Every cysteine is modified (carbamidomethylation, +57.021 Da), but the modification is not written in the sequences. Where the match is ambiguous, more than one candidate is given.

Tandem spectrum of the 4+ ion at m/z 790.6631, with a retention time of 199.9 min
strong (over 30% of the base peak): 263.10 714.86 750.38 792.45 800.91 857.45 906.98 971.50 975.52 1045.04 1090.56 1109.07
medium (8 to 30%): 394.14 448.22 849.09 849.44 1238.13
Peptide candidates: {"EGITTLASGLQFEVLTAGEGAKPTREDNVR": 0.90}
Modified residues: none; Molecular formula: C135H223N39O48; Calculated mass: 3158.6208 Da; Precursor mass error: +0.8 ppm; Bond coverage: 9 of 29; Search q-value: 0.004; Protein: Peptidyl-prolyl cis-trans isomerase (fklB-I, Q88Q14); Measured neutral mass: 3158.623 Da
Fragment assignments:
* 714.86 = y13^2
* 750.38 = y14^2
* 800.91 = y15^2
* 849.09 = y24^3
* 857.45 = y16^2
* 906.98 = y17^2
* 971.50 = y18^2
* 1045.04 = y19^2
* 1109.07 = y20^2

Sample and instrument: Source organism: Pseudomonas putida KT2440. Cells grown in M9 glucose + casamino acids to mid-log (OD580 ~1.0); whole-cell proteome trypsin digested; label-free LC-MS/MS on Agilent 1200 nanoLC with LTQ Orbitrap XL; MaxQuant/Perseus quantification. Experimental condition: strain: PaW85 (KT2440 isogenic); material: whole cells; genotype: rluA deletion; medium: M9 glucose + casamino acids; time: mid-log phase. The proteins were cleaved with trypsin. Spectra from LTQ Orbitrap XL.